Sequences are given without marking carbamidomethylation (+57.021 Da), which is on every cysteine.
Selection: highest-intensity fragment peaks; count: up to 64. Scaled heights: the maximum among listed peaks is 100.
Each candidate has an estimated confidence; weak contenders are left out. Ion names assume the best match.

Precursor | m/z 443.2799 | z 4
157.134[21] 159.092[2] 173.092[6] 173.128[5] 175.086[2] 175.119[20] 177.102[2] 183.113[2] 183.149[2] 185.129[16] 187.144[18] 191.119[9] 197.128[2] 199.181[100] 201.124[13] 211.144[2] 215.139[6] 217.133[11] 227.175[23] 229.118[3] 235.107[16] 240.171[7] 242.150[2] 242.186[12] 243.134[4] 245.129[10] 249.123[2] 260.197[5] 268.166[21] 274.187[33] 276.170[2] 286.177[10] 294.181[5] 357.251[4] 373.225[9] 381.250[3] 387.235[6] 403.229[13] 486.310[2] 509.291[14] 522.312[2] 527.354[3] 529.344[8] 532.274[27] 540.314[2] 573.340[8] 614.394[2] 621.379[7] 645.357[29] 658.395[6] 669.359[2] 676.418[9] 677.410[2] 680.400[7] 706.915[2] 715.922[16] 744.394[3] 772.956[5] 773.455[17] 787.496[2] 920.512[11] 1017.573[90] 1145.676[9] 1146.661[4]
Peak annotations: 175.12 (y1) | 274.19 (y2) | 403.23 (y3) | 532.27 (y4) | 645.36 (y5) | 773.46 (y6) | 387.24 (y6++) | 920.51 (y7) | 1017.57 (y8) | 509.29 (y8++) | 1145.68 (y9) | 573.34 (y9++) | 680.40 (y11++) | 715.92 (y12++) | 227.18 (b2) | 706.92 (y12-H2O++) | 199.18 (a2) | 157.13 (internal IA-CO) | 173.09 (internal AT) | 185.13 (internal IA) | 187.14 (internal TI-CO) | 197.13 (internal TI-H2O) | 201.12 (internal EV-CO) | 215.14 (internal TI) | 217.13 (internal PF-CO) | 229.12 (internal EV) | 242.19 (internal IK) | 243.13 (internal LE) | 245.13 (internal PF) | 268.17 (internal IAT-H2O) | 276.17 (internal FK) | 286.18 (internal IAT) | 373.23 (internal KPF) | 486.31 (internal IKPF) | 744.39 (internal PFKLEE)
Assignment: LIIATIKPFKLEEVR (0.99)
Modifications: none | Calculated mass: 1769.0815 Da | Cleavages seen: 12 of 14 | Order taken from the database: T5-I6

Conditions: Digestion enzyme: trypsin. The instrument used was Q Exactive.